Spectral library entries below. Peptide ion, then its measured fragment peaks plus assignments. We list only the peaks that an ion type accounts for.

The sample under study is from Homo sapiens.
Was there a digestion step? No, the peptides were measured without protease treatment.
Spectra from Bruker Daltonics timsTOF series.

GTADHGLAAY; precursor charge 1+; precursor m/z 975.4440
454.204,19 <a5>
464.183,13 <b5-H2O>
482.194,31 <b5>
521.204,9 <b6-H2O>
539.216,48 <b6>
624.303,43 <a7>
631.313,25 <y6>
634.289,20 <b7-H2O>
652.298,77 <b7>
695.338,14 <a8>
705.323,16 <b8-H2O>
723.334,94 <b8>
728.328,7 <y7-H2O>
766.368,9 <a9>
776.359,7 <b9-H2O>
794.370,100 <b9>
957.441,18 <precursor-H2O>
Confidence: almost certain

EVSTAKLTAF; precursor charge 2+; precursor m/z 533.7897
414.268,12 <int(TAKL)>
470.222,7 <b5-H2O>
579.346,16 <y5>
598.313,8 <b6-H2O>
650.385,29 <y6>
711.393,16 <b7-H2O>
751.431,17 <y7>
812.445,18 <b8-H2O>
838.460,100 <y8>
883.480,32 <b9-H2O>
901.486,14 <b9>
Confidence: almost certain

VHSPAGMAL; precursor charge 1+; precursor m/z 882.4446
324.163,12 <b3>
357.152,9 <int(PAGM)>
428.191,14 <int(PAGMA)>
492.245,17 <b5>
531.261,7 <b6-H2O>
559.284,100 <y6>
628.306,15 <y7-H2O>
646.317,63 <y7>
652.313,5 <a7>
662.299,10 <b7-H2O>
680.314,20 <b7>
723.358,5 <a8>
733.332,8 <b8-H2O>
751.345,19 <b8>
783.379,18 <y8>
864.445,8 <precursor-H2O>
Confidence: almost certain